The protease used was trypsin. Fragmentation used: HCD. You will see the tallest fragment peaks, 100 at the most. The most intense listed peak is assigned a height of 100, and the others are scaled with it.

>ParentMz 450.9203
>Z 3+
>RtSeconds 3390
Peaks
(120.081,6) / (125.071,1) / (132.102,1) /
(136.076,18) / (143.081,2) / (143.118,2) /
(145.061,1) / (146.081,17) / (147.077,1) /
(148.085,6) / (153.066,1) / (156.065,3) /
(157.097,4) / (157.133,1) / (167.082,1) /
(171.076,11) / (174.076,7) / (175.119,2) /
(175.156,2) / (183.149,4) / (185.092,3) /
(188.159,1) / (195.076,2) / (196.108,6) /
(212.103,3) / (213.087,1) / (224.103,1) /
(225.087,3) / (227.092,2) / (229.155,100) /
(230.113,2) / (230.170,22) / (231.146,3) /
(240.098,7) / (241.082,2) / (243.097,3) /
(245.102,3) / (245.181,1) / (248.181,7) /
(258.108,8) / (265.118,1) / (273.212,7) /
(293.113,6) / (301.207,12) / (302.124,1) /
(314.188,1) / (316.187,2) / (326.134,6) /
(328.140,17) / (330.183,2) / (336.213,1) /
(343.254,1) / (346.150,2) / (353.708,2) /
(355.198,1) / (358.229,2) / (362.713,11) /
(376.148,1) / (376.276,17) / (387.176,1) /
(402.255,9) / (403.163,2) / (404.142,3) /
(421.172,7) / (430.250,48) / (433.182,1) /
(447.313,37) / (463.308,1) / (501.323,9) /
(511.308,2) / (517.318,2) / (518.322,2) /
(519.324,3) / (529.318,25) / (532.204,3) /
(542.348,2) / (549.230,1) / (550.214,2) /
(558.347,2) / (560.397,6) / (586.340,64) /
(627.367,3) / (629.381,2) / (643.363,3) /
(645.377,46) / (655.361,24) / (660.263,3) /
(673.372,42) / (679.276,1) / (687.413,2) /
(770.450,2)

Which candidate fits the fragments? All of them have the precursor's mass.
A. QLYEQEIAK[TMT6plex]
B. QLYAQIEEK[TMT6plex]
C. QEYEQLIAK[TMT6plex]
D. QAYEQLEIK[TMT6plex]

Answer: C
Compare the matched b and y ions: 3 for A, 1 for B, 6 for C and 2 for D.

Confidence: confident
Fragment matches: 376.276 (y1); 447.313 (y2); 560.397 (y3); 258.108 (b2); 421.172 (b3); 550.214 (b4); 240.098 (b2-H2O); 241.082 (b2-NH3); 403.163 (b3-H2O); 404.142 (b3-NH3); 532.204 (b4-H2O); 660.263 (b5-H2O); 230.113 (a2); 136.076 (imm. Y); 230.170 (cleaved tag)